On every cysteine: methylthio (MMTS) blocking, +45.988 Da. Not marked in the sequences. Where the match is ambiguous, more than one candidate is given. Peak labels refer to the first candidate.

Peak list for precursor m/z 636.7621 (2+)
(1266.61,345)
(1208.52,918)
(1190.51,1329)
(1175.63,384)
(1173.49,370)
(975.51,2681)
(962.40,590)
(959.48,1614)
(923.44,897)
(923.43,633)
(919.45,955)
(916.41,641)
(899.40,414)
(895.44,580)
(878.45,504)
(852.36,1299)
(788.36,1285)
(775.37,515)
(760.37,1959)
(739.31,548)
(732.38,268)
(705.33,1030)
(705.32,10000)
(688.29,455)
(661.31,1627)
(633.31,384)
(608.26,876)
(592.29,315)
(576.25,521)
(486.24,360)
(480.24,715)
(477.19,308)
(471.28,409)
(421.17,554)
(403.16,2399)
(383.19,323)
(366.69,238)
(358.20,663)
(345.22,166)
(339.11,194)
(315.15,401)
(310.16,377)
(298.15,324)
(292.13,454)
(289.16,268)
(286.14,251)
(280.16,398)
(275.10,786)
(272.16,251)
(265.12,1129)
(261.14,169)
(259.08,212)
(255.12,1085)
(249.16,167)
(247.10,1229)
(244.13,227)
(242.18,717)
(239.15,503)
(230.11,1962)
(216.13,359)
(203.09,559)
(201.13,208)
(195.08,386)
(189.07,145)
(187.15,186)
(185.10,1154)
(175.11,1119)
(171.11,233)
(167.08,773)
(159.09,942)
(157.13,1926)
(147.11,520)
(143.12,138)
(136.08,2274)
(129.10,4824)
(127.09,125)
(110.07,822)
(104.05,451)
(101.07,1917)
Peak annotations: 345.22 y3 +VAR; 608.26 y6 +GGC; 705.32 y7 +P; 852.36 y8 +M[+15.9949]; 421.17 b3 +EYQ; 688.29 y7-NH3; 788.36 y8-CH4SO; 916.41 y9-CH4SO; 275.10 b2-H2O; 403.16 b3-H2O; 265.12 a2; 101.07 imm. Q; 104.05 imm. M; 136.08 imm. Y
Potential peptides:
1. EYQM[+15.9949]PGGCVAR	probable, 90%
PTMs: oxidation on M4; Formula: C51H81N15O17S3; Bonds covered: 4 of 10; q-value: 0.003; Protein: Guanylate cyclase (EOD39_8564, A0A662YZ26); Neutral mass: 1271.510 Da; Residues whose order the peaks leave open: E1-Q3, G6-C8, V9-R11

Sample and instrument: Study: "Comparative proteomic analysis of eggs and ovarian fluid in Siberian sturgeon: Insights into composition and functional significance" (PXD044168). The sample originates from Acipenser baerii. The digestion used trypsin. Measurements were performed with Orbitrap Exploris 480 as the instrument.